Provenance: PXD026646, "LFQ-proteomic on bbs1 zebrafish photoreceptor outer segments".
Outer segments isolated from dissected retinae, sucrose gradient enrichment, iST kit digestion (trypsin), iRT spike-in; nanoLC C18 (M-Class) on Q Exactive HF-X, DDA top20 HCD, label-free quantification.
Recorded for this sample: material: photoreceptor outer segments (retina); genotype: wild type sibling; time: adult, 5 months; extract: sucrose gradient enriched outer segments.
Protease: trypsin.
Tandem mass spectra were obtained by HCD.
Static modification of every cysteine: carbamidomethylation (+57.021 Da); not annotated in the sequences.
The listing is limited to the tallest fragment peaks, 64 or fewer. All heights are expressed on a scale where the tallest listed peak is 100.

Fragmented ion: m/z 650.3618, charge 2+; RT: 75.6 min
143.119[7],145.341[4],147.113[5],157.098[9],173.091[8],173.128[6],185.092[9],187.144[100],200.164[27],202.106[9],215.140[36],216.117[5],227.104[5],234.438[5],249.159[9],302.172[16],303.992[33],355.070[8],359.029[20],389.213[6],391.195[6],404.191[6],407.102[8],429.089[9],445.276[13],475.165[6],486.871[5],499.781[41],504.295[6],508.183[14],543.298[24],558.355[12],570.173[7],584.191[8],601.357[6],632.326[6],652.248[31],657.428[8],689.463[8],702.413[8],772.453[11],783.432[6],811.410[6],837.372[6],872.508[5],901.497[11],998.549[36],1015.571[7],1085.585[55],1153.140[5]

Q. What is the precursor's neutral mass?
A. 1298.709 Da [(m/z − 1.00728) × 2].

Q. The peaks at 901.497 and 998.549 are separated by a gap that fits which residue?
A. A gap of 97.052 fits proline (P), residue mass 97.053.

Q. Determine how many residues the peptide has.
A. Length: 12 residues.

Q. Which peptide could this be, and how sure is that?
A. TISPEDVLGLQK
Reliability: almost certain

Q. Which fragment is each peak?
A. 147.113 -> y1, 157.098 -> int. SP-28, 185.092 -> int. SP, 187.144 -> a2, 215.140 -> b2, 227.104 -> int. PE, 302.172 -> b3, 445.276 -> y4, 499.781 -> y9^2, 543.298 -> y10^2, 558.355 -> y5, 657.428 -> y6, 772.453 -> y7, 901.497 -> y8, 998.549 -> y9, 1085.585 -> y10